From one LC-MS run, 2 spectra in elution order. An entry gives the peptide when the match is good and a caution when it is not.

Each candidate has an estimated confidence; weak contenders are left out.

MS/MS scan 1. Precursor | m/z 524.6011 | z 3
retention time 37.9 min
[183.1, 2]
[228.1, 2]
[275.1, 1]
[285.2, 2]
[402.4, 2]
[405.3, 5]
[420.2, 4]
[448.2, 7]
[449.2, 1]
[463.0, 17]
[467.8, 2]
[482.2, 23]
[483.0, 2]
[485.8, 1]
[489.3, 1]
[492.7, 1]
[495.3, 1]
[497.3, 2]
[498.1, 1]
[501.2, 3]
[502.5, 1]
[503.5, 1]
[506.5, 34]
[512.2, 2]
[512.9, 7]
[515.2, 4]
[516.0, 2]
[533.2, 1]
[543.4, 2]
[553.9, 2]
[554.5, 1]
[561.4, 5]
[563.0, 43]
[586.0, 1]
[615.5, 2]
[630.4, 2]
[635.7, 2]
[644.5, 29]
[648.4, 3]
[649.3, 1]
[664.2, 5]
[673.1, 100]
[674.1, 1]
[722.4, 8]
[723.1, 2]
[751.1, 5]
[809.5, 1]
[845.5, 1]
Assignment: AGVGYLSN[+0.9840]GHNVVQR [98%]
Theoretical neutral mass: 1570.7852 Da
Precursor error: -2.4 ppm
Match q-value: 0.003
Stretches of unproven order: G9-V12, V13-R15
Fragment assignments: {"y3": 402.4, "y7++": 405.3, "y8++": 463.0, "y9++": 506.5, "y10++": 563.0, "y11++": 644.5, "y12++": 673.1, "y13++": 722.4, "y13+++": 482.2, "y14++": 751.1, "b3": 228.1, "b5": 448.2, "b6": 561.4, "b7": 648.4, "a5": 420.2, "b5 isotope": 449.2, "b7 isotope": 649.3}

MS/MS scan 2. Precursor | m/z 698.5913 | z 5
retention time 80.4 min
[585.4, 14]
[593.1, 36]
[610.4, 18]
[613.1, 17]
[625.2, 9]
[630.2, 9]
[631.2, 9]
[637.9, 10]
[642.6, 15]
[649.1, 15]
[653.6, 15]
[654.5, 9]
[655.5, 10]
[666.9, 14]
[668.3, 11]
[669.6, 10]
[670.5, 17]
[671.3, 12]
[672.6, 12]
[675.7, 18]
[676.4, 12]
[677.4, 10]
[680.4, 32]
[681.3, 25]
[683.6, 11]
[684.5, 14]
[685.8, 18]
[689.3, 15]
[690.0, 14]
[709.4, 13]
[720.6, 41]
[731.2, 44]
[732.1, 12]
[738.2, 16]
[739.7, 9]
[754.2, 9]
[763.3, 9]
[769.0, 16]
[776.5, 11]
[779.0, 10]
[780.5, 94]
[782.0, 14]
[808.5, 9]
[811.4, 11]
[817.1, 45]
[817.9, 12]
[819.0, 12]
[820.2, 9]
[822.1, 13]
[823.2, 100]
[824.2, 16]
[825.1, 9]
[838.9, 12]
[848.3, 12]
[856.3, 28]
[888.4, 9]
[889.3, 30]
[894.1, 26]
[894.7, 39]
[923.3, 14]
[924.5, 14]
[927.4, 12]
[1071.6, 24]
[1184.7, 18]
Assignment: VVAVIGAVVDVQFDDALPQILNALEVKDRQPR with an M+1 precursor [55%]; VVAVIGAVVDVQFDDALPQILN[+0.9840]ALEVKDRQPR [5%]
Fragment assignments (top candidate): {"y15++": 889.3, "y19+++": 731.2, "y21+++": 823.2, "b7": 610.4, "b8": 709.4, "b9": 808.5, "y20+++ or a9": 780.5}

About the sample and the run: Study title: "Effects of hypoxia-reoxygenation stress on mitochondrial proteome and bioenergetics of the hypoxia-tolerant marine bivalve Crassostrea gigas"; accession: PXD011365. This one is from Magallana gigas. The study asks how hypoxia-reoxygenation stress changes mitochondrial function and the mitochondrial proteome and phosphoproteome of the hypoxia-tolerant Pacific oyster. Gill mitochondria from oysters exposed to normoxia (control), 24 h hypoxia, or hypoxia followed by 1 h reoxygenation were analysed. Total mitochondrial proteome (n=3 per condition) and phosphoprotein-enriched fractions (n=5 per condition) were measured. Sample details: material: gill mitochondria. Proteolysis: trypsin. Ion dissociation was performed by CID. Expect fragment mass errors of up to 0.5 m/z.